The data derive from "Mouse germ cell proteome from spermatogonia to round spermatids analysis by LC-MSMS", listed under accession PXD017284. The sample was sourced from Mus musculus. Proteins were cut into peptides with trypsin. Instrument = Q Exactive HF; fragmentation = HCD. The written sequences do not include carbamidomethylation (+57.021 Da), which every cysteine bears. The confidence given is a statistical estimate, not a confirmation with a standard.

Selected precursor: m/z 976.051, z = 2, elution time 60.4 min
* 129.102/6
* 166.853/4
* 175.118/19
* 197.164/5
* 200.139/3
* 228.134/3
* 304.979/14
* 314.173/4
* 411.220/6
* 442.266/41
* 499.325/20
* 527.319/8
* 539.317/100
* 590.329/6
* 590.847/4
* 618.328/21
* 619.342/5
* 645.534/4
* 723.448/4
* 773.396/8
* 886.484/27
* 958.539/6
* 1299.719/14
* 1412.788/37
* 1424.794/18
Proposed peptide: KADVIPVHYYLIPPPTK (highly likely)
Chemical formula: C95H147N21O23
Monoisotopic mass: 1950.0979 Da
Share of listed intensity explained: 67%
Cleavages seen: 6 of 16
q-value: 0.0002
Observed mass: 1950.087 Da
Order not fixed by the main ion series: K1-A2, D3-I5, P6-V7, H8-L11, P14-K17
What each peak is: y4 at 442.266; y5 at 539.317; y12 at 1424.794; b2 at 200.139; b5 at 527.319; b7 at 723.448; b11 at 1299.719; b12 at 1412.788; y1-H2O at 129.102; a5 at 499.325; internal-PVHYYL at 773.396